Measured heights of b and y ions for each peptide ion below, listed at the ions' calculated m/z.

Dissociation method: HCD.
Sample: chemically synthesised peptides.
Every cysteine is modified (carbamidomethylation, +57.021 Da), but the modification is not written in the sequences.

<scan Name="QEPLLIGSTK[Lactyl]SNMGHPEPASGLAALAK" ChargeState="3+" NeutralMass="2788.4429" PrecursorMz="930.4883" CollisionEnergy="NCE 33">
<mass_to_charge>1048.526 1124.631 1105.068 898.536 1161.610 258.108 1266.678 218.150 1318.711 1020.015 331.234 147.113 925.975 402.271 825.917 976.499 581.329 473.308 355.161 1261.690 1218.152 468.245 730.446 694.413 1449.752 1650.827 1030.510 1027.578 643.414 1563.795 449.771 725.380 631.349 562.819 801.483 751.435 782.401 586.392</mass_to_charge>
<intensity>100 85 52 32 25 22 21 19 15 15 14 14 12 11 11 11 11 9 8 8 7 7 6 5 5 5 5 5 4 4 3 3 3 3 2 2 1 1</intensity>
<label>"y_21²⁺" "y_12" "y_22²⁺" "y_10" "y_23²⁺" "b_2" "y_25²⁺" "y_2" "y_14" "y_20²⁺" "y_3" "y_1" "y_18²⁺" "y_4" "y_17²⁺" "y_19²⁺" "b_5" "y_5" "b_3" "y_13" "y_24²⁺" "b_4" "y_8" "b_6" "y_15" "y_17" "b_19²⁺" "y_11" "y_7" "y_16" "y_10²⁺" "y_15²⁺" "y_13²⁺" "y_12²⁺" "y_9" "b_7" "y_16²⁺" "y_6"</label>
</scan>

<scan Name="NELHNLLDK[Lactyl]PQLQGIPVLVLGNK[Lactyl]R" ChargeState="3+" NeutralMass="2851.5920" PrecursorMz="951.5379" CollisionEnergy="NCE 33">
<mass_to_charge>1067.657 1149.590 1237.763 871.536 949.474 659.383 546.299 721.363 758.452 834.447 1246.643 1365.821 836.936 608.279 175.119 1374.701 494.236 687.854 244.093 970.604 1487.785 1478.905 1180.741 1615.844 744.396 575.299 1785.949 534.332 1672.865 623.825 357.177 375.235 489.278 808.426</mass_to_charge>
<intensity>100 30 14 12 12 11 10 9 9 7 7 7 5 5 4 4 4 3 3 3 3 2 2 2 2 2 2 2 1 1 1 1 1 1</intensity>
<label>"y_9" "b_9" "y_11" "y_7" "b_8" "y_5" "y_4" "b_6" "y_6" "b_7" "b_10" "y_12" "b_14²⁺" "b_5" "y_1" "b_11" "b_4" "b_11²⁺" "b_2" "y_8" "b_12" "y_13" "y_10" "b_13" "b_12²⁺" "b_9²⁺" "b_15" "y_9²⁺" "b_14" "b_10²⁺" "b_3" "y_2" "y_3" "b_13²⁺"</label>
</scan>

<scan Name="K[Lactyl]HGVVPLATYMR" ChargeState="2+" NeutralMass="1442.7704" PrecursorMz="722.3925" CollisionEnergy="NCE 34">
<mass_to_charge>1106.603 338.182 851.444 950.513 395.204 494.272 402.242 1049.581 622.334 593.341 175.119 641.308 1243.662 754.392 306.159 570.270 469.223</mass_to_charge>
<intensity>100 98 75 34 25 21 16 16 15 15 14 4 4 3 2 2 2</intensity>
<label>"y_10" "b_2" "y_7" "y_8" "b_3" "b_4" "b_7²⁺" "y_9" "y_11²⁺" "b_5" "y_1" "y_5" "y_11" "y_6" "y_2" "y_4" "y_3"</label>
</scan>

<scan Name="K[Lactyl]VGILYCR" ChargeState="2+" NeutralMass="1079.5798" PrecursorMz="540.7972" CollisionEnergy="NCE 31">
<mass_to_charge>175.119 357.213 300.192 781.403 453.741 470.297 335.150 583.381 440.739 362.694</mass_to_charge>
<intensity>100 61 60 12 11 6 6 4 3 1</intensity>
<label>"y_1" "b_3" "b_2" "y_6" "b_7²⁺" "b_4" "y_2" "b_5" "y_7²⁺" "y_5²⁺"</label>
</scan>